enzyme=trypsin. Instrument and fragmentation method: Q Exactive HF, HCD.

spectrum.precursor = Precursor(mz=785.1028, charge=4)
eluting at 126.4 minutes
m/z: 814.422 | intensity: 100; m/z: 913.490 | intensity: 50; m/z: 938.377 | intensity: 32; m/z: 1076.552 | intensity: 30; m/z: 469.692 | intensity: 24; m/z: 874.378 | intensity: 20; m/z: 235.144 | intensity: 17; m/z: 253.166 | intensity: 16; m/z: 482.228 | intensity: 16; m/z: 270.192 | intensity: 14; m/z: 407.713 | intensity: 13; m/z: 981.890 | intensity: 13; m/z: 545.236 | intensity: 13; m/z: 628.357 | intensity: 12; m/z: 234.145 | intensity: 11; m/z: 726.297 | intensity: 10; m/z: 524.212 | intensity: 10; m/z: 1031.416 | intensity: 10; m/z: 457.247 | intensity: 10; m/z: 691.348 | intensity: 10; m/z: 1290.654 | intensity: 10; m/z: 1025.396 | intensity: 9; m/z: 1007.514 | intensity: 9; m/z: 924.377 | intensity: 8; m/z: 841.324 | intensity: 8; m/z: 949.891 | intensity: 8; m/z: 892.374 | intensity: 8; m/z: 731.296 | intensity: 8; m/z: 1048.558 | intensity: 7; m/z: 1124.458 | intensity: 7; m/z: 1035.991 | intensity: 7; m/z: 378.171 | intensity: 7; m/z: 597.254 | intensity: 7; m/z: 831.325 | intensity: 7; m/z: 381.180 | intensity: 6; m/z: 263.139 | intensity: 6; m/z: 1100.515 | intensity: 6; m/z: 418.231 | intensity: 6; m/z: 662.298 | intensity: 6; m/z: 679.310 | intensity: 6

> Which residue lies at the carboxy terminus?
It is lysine (K).

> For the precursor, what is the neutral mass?
The expression (m/z − 1.00728) × 4 evaluates to 3136.382 Da.

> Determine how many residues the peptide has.
Residue count: 26.

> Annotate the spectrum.
y2 (234.15) | y3 (381.18) | y4 (482.23) | y5 (597.25) | y6 (726.30) | y7 (841.32) | y8 (938.38) | y8^2 (469.69) | y12^2 (731.30) | y14^2 (831.33) | y15^2 (924.38) | y16^2 (981.89) | y17^2 (1031.42) | b2 (270.19) | b5 (628.36) | b7 (814.42) | b7^2 (407.71) | b8 (913.49) | b8^2 (457.25) | b9 (1076.55) | b11 (1290.65) | b17^2 (1035.99) | b18^2 (1100.52) | y4-CH4SO (418.23) | y6-CH4SO (662.30) | y8-CH4SO (874.38) | y15-CH4SO^2 (892.37) | y16-CH4SO^2 (949.89) | b2-NH3 (253.17) | a9 (1048.56) | int VY-CO (235.14) | int VY (263.14) | int EHQE (524.21) | int PFNAD (545.24)

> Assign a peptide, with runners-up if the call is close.
IRPFNADVYVDWAEHQEEPDEDTM(+15.99)SK (99%)

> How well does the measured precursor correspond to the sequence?
The mass error is +3.2 ppm, as the calculated m/z is 785.1003.

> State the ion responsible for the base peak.
The ion b7 accounts for m/z 814.422: the first 7 residues (IRPFNAD), charge 1+.

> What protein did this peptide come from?
RRM domain-containing protein (hrpr-1, Q9NLD1, Caenorhabditis elegans), residues 350 to 375.